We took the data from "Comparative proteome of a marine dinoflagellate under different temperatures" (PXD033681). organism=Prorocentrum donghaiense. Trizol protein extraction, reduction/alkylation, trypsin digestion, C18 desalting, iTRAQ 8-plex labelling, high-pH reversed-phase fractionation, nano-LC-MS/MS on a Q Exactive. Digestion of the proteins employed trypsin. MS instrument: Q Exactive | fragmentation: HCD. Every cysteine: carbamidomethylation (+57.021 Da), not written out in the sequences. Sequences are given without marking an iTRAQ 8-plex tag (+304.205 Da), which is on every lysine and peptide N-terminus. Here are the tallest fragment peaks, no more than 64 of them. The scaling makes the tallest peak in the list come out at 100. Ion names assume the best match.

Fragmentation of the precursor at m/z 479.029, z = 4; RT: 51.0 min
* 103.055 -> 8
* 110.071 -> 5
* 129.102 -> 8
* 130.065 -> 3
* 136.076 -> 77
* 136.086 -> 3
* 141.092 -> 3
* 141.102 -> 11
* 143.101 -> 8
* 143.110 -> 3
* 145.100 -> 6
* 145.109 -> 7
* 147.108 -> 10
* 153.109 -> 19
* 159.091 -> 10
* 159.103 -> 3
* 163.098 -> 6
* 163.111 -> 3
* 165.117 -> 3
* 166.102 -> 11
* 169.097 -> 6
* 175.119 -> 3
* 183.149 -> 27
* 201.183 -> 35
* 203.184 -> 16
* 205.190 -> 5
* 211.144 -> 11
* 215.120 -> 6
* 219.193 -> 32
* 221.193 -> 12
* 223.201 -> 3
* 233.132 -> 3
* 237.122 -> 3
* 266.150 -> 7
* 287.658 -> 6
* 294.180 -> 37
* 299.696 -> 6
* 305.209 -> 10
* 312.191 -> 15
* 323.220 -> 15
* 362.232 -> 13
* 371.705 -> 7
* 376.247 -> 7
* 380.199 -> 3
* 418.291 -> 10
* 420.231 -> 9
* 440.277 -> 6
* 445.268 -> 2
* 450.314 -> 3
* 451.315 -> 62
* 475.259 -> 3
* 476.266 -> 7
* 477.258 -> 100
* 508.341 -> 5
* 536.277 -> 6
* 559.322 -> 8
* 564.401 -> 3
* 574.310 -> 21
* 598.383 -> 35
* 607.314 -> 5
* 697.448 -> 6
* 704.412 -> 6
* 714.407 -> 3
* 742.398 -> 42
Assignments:
y1 451.315
y2 598.383
y2^2 299.696
y3 697.448
b1 362.232
b2 477.258
b3 574.310
b5 742.398
a5 714.407
internal PA-CO 141.102
internal PA 169.097
internal PI-CO 183.149
internal PI 211.144
internal PPA 266.150
internal PIT-H2O 294.180
internal PIT 312.191
imm. Y 136.076
whole tag 305.209
Possible sequences:
1) GDPPAPITYVFK: 99%
Intensity explained: 59%
Backbone bonds with an ion: 7 of 11
Measured neutral mass: 1912.087 Da
Stretches of unproven order: P4-A5, P6-Y9